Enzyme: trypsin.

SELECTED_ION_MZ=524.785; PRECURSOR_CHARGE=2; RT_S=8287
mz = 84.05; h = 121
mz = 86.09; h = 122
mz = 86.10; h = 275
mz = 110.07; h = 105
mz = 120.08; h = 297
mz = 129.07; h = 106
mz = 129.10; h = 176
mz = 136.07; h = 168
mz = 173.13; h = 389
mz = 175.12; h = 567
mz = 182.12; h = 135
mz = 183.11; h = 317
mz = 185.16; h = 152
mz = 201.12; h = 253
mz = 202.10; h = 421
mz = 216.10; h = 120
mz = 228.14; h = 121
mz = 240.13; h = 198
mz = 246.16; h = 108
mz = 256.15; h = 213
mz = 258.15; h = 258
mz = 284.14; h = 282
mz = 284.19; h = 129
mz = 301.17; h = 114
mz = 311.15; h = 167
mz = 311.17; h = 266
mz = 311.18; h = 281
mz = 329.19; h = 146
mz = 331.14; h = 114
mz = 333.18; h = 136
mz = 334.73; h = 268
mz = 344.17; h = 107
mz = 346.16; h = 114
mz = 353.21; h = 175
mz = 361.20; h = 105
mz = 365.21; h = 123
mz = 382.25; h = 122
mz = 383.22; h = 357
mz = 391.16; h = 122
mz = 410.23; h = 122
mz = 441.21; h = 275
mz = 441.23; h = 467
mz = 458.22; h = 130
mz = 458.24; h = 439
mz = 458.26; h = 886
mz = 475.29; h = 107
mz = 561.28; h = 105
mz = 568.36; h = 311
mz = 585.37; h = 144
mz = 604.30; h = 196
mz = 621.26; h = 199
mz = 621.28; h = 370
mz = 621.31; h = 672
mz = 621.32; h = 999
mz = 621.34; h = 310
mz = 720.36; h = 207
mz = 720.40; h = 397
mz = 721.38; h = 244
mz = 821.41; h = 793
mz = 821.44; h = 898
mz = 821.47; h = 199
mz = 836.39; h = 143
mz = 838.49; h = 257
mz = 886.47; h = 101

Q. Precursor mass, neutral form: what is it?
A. 1047.555 Da, which is the difference m/z − 1.00728 multiplied by 2.

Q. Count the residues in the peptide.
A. Residue count: 9.

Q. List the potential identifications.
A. AGVTVYPWR (firm, 99%)

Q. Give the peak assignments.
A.
175.12,y(1)
361.20,y(2)
458.26,y(3)
621.31,y(4)
311.15,y(4) 2+
720.36,y(5)
821.44,y(6)
129.07,b(2)
228.14,b(3)
329.19,b(4)
344.17,y(2)-NH3
441.23,y(3)-NH3
604.30,y(4)-NH3
311.17,b(4)-H2O
410.23,b(5)-H2O
240.13,int GVT-H2O
258.15,int GVT
136.07,Imm-Y

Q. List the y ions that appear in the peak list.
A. y1, y2, y3, y4, y5 and y6.